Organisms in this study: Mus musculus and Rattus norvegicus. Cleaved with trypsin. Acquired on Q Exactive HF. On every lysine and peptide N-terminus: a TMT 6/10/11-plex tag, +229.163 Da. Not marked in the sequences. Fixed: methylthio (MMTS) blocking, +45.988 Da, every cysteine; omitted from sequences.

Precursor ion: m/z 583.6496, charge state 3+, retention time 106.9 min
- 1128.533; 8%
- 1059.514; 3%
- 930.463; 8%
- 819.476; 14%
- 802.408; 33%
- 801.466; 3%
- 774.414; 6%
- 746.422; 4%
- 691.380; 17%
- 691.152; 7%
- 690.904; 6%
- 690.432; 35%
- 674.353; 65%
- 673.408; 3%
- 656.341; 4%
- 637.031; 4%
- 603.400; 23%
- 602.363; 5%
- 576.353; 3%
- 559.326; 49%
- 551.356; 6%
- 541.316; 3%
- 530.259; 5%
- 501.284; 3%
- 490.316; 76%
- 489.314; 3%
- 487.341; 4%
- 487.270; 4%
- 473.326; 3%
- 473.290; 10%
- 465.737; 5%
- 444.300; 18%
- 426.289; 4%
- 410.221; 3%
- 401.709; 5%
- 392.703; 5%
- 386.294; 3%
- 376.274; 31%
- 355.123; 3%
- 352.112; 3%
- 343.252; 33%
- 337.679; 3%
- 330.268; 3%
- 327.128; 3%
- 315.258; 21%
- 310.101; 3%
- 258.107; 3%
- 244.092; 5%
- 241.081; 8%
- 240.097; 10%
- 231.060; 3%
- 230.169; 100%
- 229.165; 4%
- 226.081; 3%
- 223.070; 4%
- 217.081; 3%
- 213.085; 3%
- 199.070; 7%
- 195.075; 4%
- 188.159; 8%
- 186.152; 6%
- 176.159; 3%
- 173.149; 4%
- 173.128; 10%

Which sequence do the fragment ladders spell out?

A precursor at m/z 583.6496 with charge 3+ means a neutral mass of 1747.927 Da.

Here is the y series, read from the C-terminus and starting from water plus a proton (19.018):
y1 376.274: +357.256 = K(+229.16)
y2 490.316: +114.042 = N
y3 603.400: +113.084 = L/I
y4 690.432: +87.032 = S
y5 819.476: +129.044 = E
From the final y ion to the full peptide (MH+): 929.46 = a stretch of undetermined residues

The b series goes from the N-terminus, and its starting value is a proton (1.007):
b1 343.252: +342.245 = L/I with the terminal +229.16
b2 444.300: +101.048 = T
b3 559.326: +115.026 = D
b4 674.353: +115.027 = D
b5 802.408: +128.055 = Q
b6 930.463: +128.055 = Q
b7 1059.514: +129.051 = E

The peptide comes out as ITDDQQESLNK, calculated mass 1747.936 Da. Caveat: nothing in these steps tells L from I.

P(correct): 0.99
Labelled peaks: 230.169 intact tag, 490.316 y2, 674.353 b4, 559.326 b3, 690.432 y4, 802.408 b5, 343.252 b1, 376.274 y1, 603.400 y3, 315.258 a1, 444.300 b2, 819.476 y5, 240.097 internal-QE-H2O, 473.290 y2-NH3, 1128.533 b8-H2O, 930.463 b6, 199.070 internal-TD-H2O, 774.414 a5, 244.092 internal-DQ, 656.341 b4-H2O, 426.289 b2-H2O, 801.466 y5-H2O, 258.107 internal-QE, 217.081 internal-TD, 1059.514 b7, 541.316 b3-H2O, 673.408 y4-NH3, 231.060 internal-DD